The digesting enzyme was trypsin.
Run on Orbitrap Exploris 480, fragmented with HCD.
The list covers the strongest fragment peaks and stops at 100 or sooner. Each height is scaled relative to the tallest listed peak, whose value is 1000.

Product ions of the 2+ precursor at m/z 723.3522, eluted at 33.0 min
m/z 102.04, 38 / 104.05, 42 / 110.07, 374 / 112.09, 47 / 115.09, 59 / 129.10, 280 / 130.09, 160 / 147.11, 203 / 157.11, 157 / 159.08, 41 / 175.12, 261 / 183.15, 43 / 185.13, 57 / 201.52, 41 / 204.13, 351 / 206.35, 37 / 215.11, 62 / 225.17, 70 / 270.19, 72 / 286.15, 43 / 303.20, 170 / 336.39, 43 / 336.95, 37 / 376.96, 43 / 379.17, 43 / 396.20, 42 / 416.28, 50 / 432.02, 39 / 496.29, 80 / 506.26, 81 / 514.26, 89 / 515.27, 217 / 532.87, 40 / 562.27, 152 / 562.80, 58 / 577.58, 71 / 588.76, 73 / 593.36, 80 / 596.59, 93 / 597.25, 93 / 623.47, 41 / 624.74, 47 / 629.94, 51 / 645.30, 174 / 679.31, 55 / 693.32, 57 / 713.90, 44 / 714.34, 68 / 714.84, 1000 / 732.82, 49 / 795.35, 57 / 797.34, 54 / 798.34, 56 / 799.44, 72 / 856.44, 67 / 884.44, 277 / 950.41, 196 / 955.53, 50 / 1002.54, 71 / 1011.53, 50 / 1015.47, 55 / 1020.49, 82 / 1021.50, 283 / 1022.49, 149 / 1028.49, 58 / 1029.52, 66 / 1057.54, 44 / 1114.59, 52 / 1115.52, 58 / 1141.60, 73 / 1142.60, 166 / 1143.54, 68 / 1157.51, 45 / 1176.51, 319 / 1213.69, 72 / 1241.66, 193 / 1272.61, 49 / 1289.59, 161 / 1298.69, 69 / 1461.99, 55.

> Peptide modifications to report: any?
No modification to report.

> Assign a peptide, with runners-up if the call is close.
1. RLPEGMAEMQAGR, probability 99%

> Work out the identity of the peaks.
y1 175.12
y5 562.27
y9 950.41
y11 1176.51
y11++ 588.76
y12 1289.59
y12++ 645.30
b2 270.19
b4 496.29
b8 884.44
b9 1015.47
b10 1143.54
y1-H2O 157.11
y2-NH3 215.11
y3-NH3 286.15
prec-H2O++ 714.34
prec-NH3++ 714.84
immonium M 104.05
immonium R-NH3 112.09

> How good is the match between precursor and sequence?
Taking 723.3530 as the calculated m/z, the error equals -1.1 ppm.